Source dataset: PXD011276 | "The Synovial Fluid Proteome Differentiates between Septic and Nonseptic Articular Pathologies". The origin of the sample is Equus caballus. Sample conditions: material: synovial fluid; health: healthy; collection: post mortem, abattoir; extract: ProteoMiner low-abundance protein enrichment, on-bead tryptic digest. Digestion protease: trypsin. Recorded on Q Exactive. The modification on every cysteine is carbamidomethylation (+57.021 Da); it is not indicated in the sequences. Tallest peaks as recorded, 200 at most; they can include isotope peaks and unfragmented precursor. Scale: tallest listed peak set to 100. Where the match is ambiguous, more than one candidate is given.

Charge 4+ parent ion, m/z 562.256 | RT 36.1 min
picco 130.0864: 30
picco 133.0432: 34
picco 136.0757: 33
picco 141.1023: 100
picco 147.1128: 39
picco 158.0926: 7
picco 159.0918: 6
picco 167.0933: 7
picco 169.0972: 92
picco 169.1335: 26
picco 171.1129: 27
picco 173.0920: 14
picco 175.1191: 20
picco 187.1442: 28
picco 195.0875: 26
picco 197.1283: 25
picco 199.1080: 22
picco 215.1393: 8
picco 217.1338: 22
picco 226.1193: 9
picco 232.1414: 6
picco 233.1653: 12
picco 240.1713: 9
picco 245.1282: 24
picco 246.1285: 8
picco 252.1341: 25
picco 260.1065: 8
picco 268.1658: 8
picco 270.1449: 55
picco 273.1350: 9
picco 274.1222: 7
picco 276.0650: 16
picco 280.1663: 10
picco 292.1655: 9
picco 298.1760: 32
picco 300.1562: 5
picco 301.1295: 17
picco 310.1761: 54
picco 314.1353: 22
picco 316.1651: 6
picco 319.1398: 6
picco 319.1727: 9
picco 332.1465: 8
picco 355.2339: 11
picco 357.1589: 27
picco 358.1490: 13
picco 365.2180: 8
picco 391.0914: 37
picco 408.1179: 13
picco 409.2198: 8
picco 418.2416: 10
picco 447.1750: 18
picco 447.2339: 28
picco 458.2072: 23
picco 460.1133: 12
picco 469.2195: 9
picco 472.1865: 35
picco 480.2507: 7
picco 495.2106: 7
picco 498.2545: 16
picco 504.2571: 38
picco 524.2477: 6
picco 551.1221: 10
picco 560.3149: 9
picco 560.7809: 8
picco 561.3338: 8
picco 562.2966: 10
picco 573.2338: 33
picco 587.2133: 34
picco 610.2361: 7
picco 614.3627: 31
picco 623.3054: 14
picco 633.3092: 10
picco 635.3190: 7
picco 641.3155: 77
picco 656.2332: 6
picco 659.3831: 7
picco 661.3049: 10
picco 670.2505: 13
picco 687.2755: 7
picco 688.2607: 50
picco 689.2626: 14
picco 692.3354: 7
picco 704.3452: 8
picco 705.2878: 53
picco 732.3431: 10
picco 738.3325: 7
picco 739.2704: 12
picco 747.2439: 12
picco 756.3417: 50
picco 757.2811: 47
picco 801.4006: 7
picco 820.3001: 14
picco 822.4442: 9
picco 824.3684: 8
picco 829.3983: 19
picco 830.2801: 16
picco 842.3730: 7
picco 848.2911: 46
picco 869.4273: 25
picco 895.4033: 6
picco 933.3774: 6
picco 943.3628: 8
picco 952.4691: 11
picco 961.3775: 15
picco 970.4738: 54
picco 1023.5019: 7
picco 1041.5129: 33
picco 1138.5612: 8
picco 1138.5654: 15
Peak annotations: 147.1128 y1; 310.1761 y2; 447.2339 y3; 504.2571 y4; 641.3155 y5; 756.3417 y6; 869.4273 y7; 970.4738 y8; 1041.5129 y9; 1138.5654 y10; 199.1080 b2; 298.1760 b3; 458.2072 b4; 573.2338 b5; 688.2607 b6; 848.2911 b7; 961.3775 b8; 130.0864 y1-NH3; 292.1655 y2-H2O; 738.3325 y6-H2O; 952.4691 y8-H2O; 1023.5019 y9-H2O; 280.1663 b3-H2O; 670.2505 b6-H2O; 830.2801 b7-H2O; 943.3628 b8-H2O; 171.1129 a2; 820.3001 a7; 933.3774 a8; 252.1341 int(PAT-H2O); 270.1449 int(PAT); 316.1651 int(FPA); 332.1465 int(HGH); 357.1589 int(PVC); 358.1490 int(GHY); 391.0914 int(CDD); 447.1750 int(DHGH); 472.1865 int(PVCD); 495.2106 int(HGHY); 498.2545 int(PATID); 551.1221 int(CDDC); 587.2133 int(PVCDD); 635.3190 int(PATIDH); 747.2439 int(PVCDDC); 133.0432 immonium C(cam); 136.0757 immonium Y; 689.2626 b6 M+1
Candidate peptides:
#1 TPVCDDCIFPATIDHGHYK, highly likely
Modifications: only the fixed ones; Formula: C98H144N26O31S2; Monoisotopic mass: 2244.9932 Da; Intensity explained: 55%; Bonds covered: 17 of 18; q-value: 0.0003; Protein's organism: Equus caballus; Stretches of unproven order: T1-P2